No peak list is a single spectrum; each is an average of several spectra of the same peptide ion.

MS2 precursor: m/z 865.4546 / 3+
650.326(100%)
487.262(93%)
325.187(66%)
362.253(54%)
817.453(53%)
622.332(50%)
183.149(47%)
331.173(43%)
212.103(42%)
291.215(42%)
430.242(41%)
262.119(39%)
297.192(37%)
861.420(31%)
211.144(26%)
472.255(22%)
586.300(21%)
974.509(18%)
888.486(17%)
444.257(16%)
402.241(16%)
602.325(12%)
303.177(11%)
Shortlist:
1. [+144.1021]-GEVGYPGGIFNPLNFAPTQEAK[+144.1021] (prob. 90%)
PTMs: an iTRAQ 4-plex tag on the N-terminus and an iTRAQ 4-plex tag on K22; Chemical formula: C114[13C]6H180N28[15N]2O34; Monoisotopic mass: 2593.3420 Da; Share of listed intensity explained: 92%; Backbone bonds with an ion: 10 of 21; Residues whose order the peaks leave open: G1-E2, P6-G8, F10-F15, P17-E20
Ions assigned: 291.215 (y(1)) | 362.253 (y(2)) | 817.453 (y(6)) | 888.486 (y(7)) | 331.173 (b(2)) | 430.242 (b(3)) | 487.262 (b(4)) | 650.326 (b(5)) | 861.420 (b(8)) | 974.509 (b(9)) | 602.325 (y(4)-NH3) | 303.177 (a(2)) | 622.332 (a(5)) | 183.149 (internal-PL-CO) | 211.144 (internal-PL) | 212.103 (internal-NP) | 262.119 (internal-FN) | 325.187 (internal-NPL) | 472.255 (internal-IFNP) | 586.300 (internal-PGGIFN)

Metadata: Biological source: Arabidopsis thaliana. The fragmentation method was HCD.